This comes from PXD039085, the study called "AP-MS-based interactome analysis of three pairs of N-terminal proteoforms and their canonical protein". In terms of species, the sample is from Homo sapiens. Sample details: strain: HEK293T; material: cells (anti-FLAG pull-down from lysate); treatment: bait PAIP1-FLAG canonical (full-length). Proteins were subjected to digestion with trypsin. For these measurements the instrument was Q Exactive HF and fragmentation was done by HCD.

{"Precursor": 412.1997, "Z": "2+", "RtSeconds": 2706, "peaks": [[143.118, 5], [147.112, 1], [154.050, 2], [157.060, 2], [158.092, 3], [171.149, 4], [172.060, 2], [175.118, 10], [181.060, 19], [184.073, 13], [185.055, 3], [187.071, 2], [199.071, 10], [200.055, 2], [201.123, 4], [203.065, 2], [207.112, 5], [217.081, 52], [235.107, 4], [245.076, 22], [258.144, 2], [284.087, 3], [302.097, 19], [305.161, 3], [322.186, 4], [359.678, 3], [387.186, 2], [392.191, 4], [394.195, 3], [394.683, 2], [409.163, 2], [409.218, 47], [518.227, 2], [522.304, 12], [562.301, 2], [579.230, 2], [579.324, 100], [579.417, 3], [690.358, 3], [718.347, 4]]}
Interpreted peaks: 175.118 y1 +R | 322.186 y2 +F | 409.218 y3 +S | 522.304 y4 +I | 579.324 y5 +G | 245.076 b2 +DE | 302.097 b3 +G | 158.092 y1-NH3 | 305.161 y2-NH3 | 392.191 y3-NH3 | 562.301 y5-NH3 | 690.358 y6-H2O | 284.087 b3-H2O | 217.081 a2 | 187.071 internal EG | 201.123 internal IS | 207.112 internal SF-CO | 235.107 internal SF | 258.144 internal GIS | 387.186 internal EGIS
Rank 1: DEGISFR
Posterior probability: 99%
Could also be: none
PTMs: none | Molecular formula: C35H54N10O13 | Calculated monoisotopic mass: 822.3872 Da | Mass error: -2.8 ppm | Intensity explained: 78% | Cleavages seen: 5 of 6 | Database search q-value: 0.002 | Specificity: one end was not made by the enzyme